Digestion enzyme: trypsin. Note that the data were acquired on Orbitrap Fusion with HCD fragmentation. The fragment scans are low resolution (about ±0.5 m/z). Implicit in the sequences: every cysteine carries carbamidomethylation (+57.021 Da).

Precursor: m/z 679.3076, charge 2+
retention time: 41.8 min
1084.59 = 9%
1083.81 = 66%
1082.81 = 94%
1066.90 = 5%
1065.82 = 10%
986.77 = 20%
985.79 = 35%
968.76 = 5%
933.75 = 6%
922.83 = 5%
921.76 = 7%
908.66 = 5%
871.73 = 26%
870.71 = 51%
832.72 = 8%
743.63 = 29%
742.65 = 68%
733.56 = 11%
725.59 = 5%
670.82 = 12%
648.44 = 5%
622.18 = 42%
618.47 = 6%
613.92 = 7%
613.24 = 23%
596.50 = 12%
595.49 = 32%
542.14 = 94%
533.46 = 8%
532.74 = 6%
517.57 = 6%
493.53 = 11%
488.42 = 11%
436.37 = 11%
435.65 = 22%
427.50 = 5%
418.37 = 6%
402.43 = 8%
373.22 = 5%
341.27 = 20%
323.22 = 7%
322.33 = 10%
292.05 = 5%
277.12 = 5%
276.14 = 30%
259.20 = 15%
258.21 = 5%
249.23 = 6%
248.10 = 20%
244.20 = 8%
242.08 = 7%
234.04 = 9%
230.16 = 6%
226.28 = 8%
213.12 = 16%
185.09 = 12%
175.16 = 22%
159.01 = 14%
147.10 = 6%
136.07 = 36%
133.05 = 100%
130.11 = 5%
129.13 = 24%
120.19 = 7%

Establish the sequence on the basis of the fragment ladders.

The 2+ precursor ion, m/z 679.3076, has neutral mass 1356.601 Da.

y series from the C-terminal end, starting value H2O + H+ (19.018):
y1 175.16: +156.14 = R
y2 322.33: +147.17 = F
y3 435.65: +113.32 = L/I
y4 595.49: +159.84 = C(+57.02)
y5 742.65: +147.16 = F
y6 870.71: +128.06 = K/Q
y7 985.79: +115.08 = D
y8 1082.81: +97.02 = P
Step from the final y ion to the whole peptide (MH+): 274.80 = possibly C(+57.02) + D, or F + K/Q, or K/Q + M(+15.99) (order not shown)

b ladder from the N-terminus, baseline proton = 1.007:
b2 276.14: +275.13 = possibly C(+57.02) + D, or F + K/Q, or K/Q + M(+15.99) (order not shown)
b3 373.22: +97.08 = P
b4 488.42: +115.20 = D

What the steps support is [275.13]PD(K/Q)FCLFR; they leave the rest open. L stands for leucine or isoleucine, which have the same mass.

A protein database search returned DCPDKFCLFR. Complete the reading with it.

Gap 275.13 -> DC(cam) (275.058)
Total: 1356.595 Da calculated, 1356.601 Da from the precursor.

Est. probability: 0.99
Peaks accounted for:
1082.81: y8+
542.14: y8++
742.65: y5+
1083.81: y8+ isotope
870.71: y6+
622.18: y9++
985.79: y7+
595.49: y4+
276.14: b2+
743.63: y5+ isotope
871.73: y6+ isotope
613.24: y9-H2O++
175.16: y1+
435.65: y3+
248.10: a2+
986.77: y7+ isotope
596.50: y4+ isotope
488.42: b4+
493.53: y7++
322.33: y2+
1065.82: y8-NH3+
120.19: imm F
418.37: y3-NH3+
1066.90: y8-NH3+ isotope
258.21: b2-H2O+
373.22: b3+
968.76: y7-NH3+
725.59: y5-NH3+